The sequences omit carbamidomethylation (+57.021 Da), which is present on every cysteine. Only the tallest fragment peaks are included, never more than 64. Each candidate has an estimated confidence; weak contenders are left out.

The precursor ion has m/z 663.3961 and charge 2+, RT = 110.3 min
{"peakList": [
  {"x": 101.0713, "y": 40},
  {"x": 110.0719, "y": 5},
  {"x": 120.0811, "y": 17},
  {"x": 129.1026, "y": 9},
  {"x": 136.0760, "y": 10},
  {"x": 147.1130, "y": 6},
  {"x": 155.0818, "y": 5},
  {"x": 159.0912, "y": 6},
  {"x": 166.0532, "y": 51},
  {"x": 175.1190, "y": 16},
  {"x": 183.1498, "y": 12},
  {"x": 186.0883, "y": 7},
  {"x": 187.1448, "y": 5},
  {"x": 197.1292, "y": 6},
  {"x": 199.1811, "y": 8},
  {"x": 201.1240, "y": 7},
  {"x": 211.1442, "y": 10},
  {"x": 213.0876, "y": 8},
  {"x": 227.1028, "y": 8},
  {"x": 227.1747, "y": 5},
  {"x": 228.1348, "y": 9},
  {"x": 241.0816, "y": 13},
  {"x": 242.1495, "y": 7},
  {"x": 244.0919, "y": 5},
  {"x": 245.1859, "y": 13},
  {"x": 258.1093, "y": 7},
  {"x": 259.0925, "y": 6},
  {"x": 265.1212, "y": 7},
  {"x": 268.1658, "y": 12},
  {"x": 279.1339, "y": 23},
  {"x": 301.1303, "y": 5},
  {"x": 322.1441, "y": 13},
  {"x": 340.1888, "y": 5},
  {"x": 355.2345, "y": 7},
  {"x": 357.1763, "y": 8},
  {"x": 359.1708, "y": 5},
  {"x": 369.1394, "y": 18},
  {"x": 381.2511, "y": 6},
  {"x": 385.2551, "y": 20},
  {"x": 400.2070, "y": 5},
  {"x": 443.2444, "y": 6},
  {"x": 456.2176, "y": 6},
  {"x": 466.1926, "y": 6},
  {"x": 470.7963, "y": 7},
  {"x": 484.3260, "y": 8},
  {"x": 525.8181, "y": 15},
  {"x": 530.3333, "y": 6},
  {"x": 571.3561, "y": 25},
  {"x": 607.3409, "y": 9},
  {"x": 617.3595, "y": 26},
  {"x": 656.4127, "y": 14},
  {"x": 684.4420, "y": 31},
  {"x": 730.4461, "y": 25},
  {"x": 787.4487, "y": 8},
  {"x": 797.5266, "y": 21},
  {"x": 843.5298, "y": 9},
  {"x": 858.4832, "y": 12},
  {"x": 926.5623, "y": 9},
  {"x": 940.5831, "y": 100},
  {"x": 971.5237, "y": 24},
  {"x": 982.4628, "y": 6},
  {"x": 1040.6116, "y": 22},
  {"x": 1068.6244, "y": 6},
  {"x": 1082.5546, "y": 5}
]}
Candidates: {"ATLNELLSVPIR": "99%"}
PTMs: none
Molecular formula: C59H104N16O18
Theoretical neutral mass: 1324.7715 Da
Error: +4.7 ppm
Matched intensity: 21%
Cleavages seen: 8 of 11
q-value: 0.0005
Neutral mass: 1324.778 Da
Labelled peaks:
ion	m/z
y1	175.1190
y3	385.2551
y4	484.3260
y5	571.3561
y6	684.4420
y7	797.5266
y8	926.5623
y9	1040.6116
b2-H2O	155.0818
b3-H2O	268.1658
LNE internal	357.1763
Another precursor seems to contribute: EEQPLLSLIER, charge 2, m/z 663.87; its peaks: b2 259.0925, y4 530.3333, y5 617.3595, y6 730.4461, y7 843.5298, y8 940.5831

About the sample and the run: Enzyme used for proteolysis: trypsin. Fragmentation type: HCD.